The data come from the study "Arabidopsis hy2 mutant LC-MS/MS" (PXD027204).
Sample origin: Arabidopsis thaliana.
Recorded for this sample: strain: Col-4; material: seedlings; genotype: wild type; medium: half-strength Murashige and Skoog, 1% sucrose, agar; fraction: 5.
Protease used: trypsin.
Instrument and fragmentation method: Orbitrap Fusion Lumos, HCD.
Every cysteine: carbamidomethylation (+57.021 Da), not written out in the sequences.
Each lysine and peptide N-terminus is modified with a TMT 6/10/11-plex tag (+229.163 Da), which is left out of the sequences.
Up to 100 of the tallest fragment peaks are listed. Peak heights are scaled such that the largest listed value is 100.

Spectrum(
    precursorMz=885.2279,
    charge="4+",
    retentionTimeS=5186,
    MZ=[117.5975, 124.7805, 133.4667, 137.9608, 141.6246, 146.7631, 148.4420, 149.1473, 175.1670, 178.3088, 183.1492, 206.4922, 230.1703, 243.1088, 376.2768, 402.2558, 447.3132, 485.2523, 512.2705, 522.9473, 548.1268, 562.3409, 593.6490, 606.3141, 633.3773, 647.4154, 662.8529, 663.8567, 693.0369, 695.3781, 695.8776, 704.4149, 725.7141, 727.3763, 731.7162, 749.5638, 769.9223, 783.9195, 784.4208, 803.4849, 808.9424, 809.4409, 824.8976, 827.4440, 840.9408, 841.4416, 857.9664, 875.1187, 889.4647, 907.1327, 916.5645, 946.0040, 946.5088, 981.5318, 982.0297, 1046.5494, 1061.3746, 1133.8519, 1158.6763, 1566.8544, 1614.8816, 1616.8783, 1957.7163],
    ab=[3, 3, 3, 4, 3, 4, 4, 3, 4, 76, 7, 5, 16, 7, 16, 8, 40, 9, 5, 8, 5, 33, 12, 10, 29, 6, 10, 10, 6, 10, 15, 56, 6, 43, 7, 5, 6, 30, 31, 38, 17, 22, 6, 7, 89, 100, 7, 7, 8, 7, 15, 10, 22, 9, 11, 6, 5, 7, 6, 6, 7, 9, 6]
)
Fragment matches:
cleaved tag: 230.1703
internal-NQ: 243.1088
y1: 376.2768
b3^2: 402.2558
y2: 447.3132
internal-PLAET: 512.2705
y3: 562.3409
b6^2: 606.3141
y4: 633.3773
b7^2: 662.8529
y5: 704.4149
b8^2: 727.3763
b9^2: 783.9195
b9^2+i: 784.4208
y6: 803.4849
b10^2: 840.9408
b10^2+i: 841.4416
b11^2: 889.4647
y7: 916.5645
b12^2: 946.0040
b4-NH3: 946.5088
b13^2: 981.5318
b13^2+i: 982.0297
y9: 1158.6763
b10-CH4SO: 1616.8783
Leading candidate: KTDCTM[Oxidation]LEINPLAETSTNQLVAADAK
Reliability: near certain, 99%
Mods: oxidation on M6
Calculated mass: 3536.8675 Da
Precursor error: +4.2 ppm
Backbone bonds with an ion: 17 of 25
Precursor neutral mass: 3536.882 Da
Residues the ladder does not order: K1-D3, C4-M6, E14-T17, N18-Q19